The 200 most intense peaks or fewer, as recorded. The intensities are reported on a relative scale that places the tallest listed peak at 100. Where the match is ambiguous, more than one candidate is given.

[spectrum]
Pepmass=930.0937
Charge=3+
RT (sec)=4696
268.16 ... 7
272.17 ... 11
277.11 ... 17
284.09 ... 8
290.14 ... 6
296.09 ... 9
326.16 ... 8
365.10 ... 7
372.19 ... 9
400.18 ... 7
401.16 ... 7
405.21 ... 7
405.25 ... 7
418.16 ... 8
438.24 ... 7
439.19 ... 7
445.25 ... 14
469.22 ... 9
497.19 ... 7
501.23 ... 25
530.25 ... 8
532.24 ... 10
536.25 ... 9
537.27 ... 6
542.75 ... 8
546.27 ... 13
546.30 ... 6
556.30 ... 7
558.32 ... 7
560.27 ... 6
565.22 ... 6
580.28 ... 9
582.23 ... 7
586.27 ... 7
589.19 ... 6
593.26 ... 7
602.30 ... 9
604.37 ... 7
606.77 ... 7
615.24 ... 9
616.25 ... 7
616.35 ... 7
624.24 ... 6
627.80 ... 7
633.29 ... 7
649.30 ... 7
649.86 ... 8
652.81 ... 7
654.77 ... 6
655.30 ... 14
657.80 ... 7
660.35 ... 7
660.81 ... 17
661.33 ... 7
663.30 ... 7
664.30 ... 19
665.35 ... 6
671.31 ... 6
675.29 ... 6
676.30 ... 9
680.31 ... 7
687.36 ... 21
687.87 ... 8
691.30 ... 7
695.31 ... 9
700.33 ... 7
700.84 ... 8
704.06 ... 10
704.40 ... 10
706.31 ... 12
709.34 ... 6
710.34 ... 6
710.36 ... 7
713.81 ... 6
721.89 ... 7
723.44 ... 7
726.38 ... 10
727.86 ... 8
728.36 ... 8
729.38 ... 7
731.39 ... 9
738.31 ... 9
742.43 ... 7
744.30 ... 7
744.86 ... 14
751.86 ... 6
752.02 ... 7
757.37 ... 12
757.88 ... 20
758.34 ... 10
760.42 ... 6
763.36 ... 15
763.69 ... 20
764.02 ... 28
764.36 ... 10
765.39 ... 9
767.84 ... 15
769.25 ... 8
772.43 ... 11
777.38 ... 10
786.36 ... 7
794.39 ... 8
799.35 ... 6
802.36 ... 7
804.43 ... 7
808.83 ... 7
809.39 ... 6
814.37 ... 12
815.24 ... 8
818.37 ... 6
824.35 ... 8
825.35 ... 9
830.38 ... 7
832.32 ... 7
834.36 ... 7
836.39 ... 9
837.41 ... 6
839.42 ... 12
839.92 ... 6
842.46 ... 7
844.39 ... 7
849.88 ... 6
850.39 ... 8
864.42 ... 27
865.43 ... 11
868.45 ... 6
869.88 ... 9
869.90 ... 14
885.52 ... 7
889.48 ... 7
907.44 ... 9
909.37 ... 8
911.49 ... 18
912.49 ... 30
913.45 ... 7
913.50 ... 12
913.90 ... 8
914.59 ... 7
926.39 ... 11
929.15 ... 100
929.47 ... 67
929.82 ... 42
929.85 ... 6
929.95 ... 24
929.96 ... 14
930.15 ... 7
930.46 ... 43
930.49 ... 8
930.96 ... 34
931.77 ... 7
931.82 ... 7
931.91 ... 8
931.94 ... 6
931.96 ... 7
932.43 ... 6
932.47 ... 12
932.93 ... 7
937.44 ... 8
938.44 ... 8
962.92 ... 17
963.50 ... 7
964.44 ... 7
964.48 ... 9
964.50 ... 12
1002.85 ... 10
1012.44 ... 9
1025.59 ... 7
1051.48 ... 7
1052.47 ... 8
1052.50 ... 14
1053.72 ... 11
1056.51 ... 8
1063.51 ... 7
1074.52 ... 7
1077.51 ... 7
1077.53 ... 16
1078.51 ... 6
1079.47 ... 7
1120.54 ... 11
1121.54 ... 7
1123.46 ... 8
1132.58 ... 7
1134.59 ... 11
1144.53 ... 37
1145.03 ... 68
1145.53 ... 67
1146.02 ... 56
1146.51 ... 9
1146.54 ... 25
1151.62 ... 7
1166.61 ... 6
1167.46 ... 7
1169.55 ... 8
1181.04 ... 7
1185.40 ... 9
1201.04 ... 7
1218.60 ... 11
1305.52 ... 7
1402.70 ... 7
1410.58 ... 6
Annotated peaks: b3 at 372.19, y4 at 405.21, b4 at 501.23, y5 at 536.25, b5-H2O at 580.28, b6 at 655.30, y6 at 664.30, y7 at 777.38, y8 at 864.42, y8 isotope at 865.43, b17^2 at 962.92, y10 at 1077.53, y21^2 at 1144.53, y21^2 isotope at 1145.03, y21^2 2nd isotope at 1145.53
Matches: {"Q(-nh3)IFEPGLGMEHC(cam)DTLNVSLQMGSNK": "unlikely"}
Observed mass: 2787.259 Da

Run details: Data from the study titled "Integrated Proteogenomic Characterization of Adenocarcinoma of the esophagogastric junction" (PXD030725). The sample originates from Homo sapiens. The protease here was trypsin. What were the spectra measured on? autoflex.